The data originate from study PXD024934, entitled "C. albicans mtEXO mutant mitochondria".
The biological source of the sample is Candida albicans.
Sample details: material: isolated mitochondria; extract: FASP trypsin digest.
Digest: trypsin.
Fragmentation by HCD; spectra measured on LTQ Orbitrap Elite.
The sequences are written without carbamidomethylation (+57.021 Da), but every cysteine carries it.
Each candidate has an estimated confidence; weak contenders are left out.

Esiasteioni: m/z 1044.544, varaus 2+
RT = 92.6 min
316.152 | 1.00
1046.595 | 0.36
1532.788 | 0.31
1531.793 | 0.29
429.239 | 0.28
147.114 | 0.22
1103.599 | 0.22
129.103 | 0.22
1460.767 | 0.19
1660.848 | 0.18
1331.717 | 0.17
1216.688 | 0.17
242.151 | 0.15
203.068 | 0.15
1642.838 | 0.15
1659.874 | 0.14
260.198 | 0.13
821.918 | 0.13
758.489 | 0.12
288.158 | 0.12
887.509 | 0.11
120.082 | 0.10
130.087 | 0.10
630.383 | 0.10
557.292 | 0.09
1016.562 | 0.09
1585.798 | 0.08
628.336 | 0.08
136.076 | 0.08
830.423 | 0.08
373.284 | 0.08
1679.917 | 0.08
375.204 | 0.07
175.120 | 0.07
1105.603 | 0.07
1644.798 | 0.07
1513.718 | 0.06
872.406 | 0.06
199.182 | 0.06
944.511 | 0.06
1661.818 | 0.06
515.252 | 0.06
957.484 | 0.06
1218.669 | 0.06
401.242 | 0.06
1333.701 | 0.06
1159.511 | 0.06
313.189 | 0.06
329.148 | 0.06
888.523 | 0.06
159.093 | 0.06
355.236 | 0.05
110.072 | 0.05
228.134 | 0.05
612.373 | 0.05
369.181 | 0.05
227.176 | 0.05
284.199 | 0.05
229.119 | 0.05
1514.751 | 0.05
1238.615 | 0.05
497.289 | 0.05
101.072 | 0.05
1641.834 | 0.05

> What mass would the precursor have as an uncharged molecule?
Neutral mass: 2087.073 Da; formula: (m/z − 1.00728) × 2.

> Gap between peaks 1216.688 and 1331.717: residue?
The two peaks differ by 115.029; this matches aspartate (D), residue mass 115.027.

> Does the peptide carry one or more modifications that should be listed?
None.

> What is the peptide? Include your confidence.
SDIIQAEDLSEEKQELLK
Estimated probability: 99%
Alternative assignments: n/a

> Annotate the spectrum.
316.152 -> b3 | 1532.788 -> y13 isotope | 1531.793 -> y13 | 429.239 -> b4 | 147.114 -> y1 | 1103.599 -> y9 | 129.103 -> y1-H2O | 1460.767 -> y12 | 1331.717 -> y11 | 1216.688 -> y10 | 242.151 -> internal-IQ | 203.068 -> b2 | 1642.838 -> y14-NH3 | 1659.874 -> y14 | 260.198 -> y2 | 821.918 -> y14-NH3 2+ | 758.489 -> y6 | 288.158 -> a3 | 130.087 -> y1-NH3 | 630.383 -> y5 | 557.292 -> b5 | 1016.562 -> y8 | 628.336 -> b6 | 830.423 -> y14 2+ | 373.284 -> y3 | 872.406 -> b8 | 199.182 -> internal-II-CO | 515.252 -> internal-EEKQ | 401.242 -> a4 | 313.189 -> internal-IQA | 329.148 -> internal-QAE | 355.236 -> internal-IIQ | 612.373 -> y5-H2O | 227.176 -> internal-II | 229.119 -> internal-DI | 1514.751 -> y13-NH3 | 101.072 -> Q immonium | 1641.834 -> y14-H2O

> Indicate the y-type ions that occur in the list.
y1, y2, y3, y5, y6, y8, y9, y10, y11, y12, y13 and y14.

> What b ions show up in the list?
b2, b3, b4, b5, b6 and b8.

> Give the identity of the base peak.
The annotation at m/z 316.152 is b3, which stands for the first 3 residues (SDI), charge 1+.

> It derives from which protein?
Nucleolar GTP-binding protein 1 (NOG1, A0A1D8PKD3), residues 290 to 307.